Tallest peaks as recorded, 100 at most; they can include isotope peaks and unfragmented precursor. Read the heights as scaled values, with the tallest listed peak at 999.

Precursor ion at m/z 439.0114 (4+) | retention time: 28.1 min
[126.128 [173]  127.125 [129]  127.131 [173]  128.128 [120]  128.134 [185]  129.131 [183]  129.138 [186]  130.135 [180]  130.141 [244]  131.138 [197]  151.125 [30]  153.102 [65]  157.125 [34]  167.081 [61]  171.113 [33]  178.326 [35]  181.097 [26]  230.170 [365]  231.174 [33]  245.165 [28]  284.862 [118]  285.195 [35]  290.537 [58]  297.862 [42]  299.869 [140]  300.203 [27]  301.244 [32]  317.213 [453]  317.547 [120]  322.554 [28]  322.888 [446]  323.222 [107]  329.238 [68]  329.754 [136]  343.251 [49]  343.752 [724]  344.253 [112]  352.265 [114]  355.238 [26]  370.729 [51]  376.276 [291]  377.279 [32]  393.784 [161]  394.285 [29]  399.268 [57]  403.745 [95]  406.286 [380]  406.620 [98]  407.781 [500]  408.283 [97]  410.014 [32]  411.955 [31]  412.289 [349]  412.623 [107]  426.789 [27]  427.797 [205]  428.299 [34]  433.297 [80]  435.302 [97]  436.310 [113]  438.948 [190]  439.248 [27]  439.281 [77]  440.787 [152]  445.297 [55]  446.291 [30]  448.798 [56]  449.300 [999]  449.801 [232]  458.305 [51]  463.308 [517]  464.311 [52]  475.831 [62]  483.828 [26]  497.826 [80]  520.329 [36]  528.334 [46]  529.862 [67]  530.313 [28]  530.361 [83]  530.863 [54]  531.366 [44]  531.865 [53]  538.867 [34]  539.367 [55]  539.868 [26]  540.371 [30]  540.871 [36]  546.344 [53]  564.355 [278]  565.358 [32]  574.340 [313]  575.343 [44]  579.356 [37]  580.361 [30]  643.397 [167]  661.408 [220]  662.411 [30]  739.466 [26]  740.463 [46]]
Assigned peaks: y1 at 376.276; y2 at 463.308; y3 at 564.355; y4 at 661.408; b1 at 329.238; b2^2 at 343.752; b3^2 at 407.781; y2-H2O at 445.297; y3-H2O at 546.344; y4-H2O at 643.397; y5-H2O^2 at 370.729; b3-NH3^2 at 399.268; b4-H3PO4^2 at 449.300; b5-H3PO4^2 at 497.826; a1 at 301.244; intact tag at 230.170; reporter ion at 126.128; reporter ion at 127.125; reporter ion at 127.131; reporter ion at 128.128; reporter ion at 128.134; reporter ion at 129.131; reporter ion at 129.138; reporter ion at 130.135; reporter ion at 130.141; reporter ion at 131.138; intact tag 13C at 231.174; b2^2 13C at 344.253; y1 13C at 377.279; b3^2 13C at 408.283; b4-H3PO4^2 13C at 449.801; y2 13C at 464.311; y3 13C at 565.358; y4 13C at 662.411
Hits:
1) (tmt)-VK(tmt)QT(ph)PPTSK(tmt), very high
Modified residues: a TMT 6/10/11-plex tag on the N-terminus, a TMT 6/10/11-plex tag on K2, phosphorylation on T4 and a TMT 6/10/11-plex tag on K9
Share of listed intensity explained: 54%
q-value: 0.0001
Organism: Mus musculus
Residues the ladder does not order: T4-P5

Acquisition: The sample was prepared from Mus musculus. The sample: strain: C57BL/6J; material: quadriceps muscle; extract: TiO2 phosphopeptide enrichment (acetyl-lysine flow-through); sex: male; mixed groups: young, aged, aged + Corylin, pooled reference. The proteins underwent trypsin digestion. Data were collected on Orbitrap Fusion Lumos.